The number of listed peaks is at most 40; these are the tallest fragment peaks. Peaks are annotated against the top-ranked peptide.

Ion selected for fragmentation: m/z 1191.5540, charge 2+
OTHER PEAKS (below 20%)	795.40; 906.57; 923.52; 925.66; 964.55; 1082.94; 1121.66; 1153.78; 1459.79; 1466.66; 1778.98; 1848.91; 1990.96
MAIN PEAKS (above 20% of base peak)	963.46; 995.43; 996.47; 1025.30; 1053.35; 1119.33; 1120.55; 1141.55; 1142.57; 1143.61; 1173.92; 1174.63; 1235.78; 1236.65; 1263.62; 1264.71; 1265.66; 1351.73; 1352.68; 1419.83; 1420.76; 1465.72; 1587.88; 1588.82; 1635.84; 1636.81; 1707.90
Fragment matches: -
Call: unidentified
Measured neutral mass: 2381.093 Da

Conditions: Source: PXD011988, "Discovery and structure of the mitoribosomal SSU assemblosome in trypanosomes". The sample derives from Trypanosoma brucei brucei TREU927. Experimental condition: strain: TREU927; material: affinity-purified mitoribosomal small subunit assembly intermediate. The proteins underwent trypsin digestion. Spectra were acquired on LTQ Orbitrap Elite. Low-resolution MS/MS; allow 0.5 m/z on fragment masses.